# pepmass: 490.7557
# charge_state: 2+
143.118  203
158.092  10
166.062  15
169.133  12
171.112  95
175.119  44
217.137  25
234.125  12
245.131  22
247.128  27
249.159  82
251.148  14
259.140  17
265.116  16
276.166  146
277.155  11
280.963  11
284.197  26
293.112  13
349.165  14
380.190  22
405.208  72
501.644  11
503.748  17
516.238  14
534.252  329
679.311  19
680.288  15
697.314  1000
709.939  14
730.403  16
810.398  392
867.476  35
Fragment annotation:
y(1) 175.119
y(2) 276.166
y(3) 405.208
y(4) 534.252
y(5) 697.314
y(5)++ 349.165
y(6) 810.398
b(2) 171.112
b(3) 284.197
y(1)-NH3 158.092
y(2)-NH3 259.140
y(4)-H2O 516.238
y(5)-NH3 680.288
a(2) 143.118
internal IY-CO 249.159
internal YE-CO 265.116
internal IY 277.155
internal YE 293.112
Possible identities:
- GLIYEETR - 99%
Modifications: none | Calculated mass: 979.4975 Da | Matched intensity: 90% | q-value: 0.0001 | Measured neutral mass: 979.497 Da | Residues the ladder does not order: G1-L2

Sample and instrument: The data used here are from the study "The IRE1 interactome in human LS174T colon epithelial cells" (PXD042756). Sample species: Homo sapiens. Sample details: strain: LS174T; material: colon epithelial cell line. Proteolysis was carried out with trypsin. Data acquired on Q Exactive. Where isotope peaks gave a fragment's charge, it was converted to its singly charged m/z.